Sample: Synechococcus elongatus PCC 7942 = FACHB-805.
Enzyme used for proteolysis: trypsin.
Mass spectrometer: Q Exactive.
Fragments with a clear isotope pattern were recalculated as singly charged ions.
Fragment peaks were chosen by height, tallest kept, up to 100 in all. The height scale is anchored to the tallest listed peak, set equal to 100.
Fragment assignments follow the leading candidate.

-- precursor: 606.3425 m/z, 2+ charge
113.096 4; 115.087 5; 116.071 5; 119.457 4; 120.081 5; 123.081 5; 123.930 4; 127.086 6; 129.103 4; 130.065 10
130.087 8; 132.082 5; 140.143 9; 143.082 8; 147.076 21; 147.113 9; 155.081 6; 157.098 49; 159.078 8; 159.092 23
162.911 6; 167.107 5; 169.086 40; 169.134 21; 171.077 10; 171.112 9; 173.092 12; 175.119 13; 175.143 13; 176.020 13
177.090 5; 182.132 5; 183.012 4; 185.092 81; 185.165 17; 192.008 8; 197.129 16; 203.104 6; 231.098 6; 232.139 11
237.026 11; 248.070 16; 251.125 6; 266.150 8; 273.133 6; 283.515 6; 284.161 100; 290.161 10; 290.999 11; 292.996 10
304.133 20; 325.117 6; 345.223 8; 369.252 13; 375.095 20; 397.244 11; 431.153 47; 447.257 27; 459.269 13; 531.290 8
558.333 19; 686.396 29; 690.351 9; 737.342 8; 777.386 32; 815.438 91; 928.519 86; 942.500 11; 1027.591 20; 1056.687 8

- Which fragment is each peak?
  y1 +R 175.119
y2 +G 232.139
y3 +L 345.223
y4 +N 459.269
y5 +V 558.333
y6 +Q 686.396
y7 +E 815.438
y8 +I 928.519
y9 +V 1027.591
b2 +SP 185.092
b3 +V 284.161
b4 +I 397.244
b3-H2O 266.150
a2 157.098
a4 369.252
int(PV-CO) 169.134
int(LG) 171.112
int(PV) 197.129

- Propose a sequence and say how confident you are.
  SPVIEQVNLGR
Certainty: 99%

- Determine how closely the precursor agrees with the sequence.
  The m/z should be 606.3408 in theory, so the error is +2.9 ppm.

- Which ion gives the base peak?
  m/z 284.161, ion b3, the first 3 residues (SPV), charge 1+.

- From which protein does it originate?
  Guanylate kinase (gmk, Q8KPQ7), residues 85 to 95 (other genes whose proteins hold it: 1).

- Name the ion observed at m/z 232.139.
  mz=232.139; ion=y2; description=the last 2 residues (GR), charge 1+